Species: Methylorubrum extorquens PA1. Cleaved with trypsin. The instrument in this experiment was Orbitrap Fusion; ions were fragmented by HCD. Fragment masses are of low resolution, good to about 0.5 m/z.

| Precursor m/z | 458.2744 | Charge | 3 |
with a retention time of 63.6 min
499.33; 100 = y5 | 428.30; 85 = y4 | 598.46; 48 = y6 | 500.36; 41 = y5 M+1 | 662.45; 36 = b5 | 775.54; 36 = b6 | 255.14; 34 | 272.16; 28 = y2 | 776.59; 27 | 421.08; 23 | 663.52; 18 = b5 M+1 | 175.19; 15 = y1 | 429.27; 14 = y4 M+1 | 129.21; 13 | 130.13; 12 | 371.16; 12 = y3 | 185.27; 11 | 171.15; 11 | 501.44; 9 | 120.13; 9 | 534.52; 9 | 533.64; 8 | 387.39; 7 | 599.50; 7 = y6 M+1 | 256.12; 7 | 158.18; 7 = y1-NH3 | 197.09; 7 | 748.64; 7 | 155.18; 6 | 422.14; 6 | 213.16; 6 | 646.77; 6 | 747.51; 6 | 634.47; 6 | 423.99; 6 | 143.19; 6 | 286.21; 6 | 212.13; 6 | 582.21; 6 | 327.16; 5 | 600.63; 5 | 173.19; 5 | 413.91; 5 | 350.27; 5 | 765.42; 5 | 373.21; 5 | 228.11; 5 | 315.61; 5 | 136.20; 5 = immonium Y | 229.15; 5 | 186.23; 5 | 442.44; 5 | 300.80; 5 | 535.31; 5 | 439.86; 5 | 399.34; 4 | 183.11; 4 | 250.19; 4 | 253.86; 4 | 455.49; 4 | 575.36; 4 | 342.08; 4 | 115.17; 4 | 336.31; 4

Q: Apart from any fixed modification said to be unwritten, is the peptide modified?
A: No, none.

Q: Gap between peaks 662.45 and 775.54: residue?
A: The distance between the peaks is 113.09, which fits the residue mass of leucine or isoleucine (L/I), 113.08.

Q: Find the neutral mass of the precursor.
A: First m/z − 1.00728, then × 3: 1371.801 Da.

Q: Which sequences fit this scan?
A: KIYWALVAGVPR [0.99]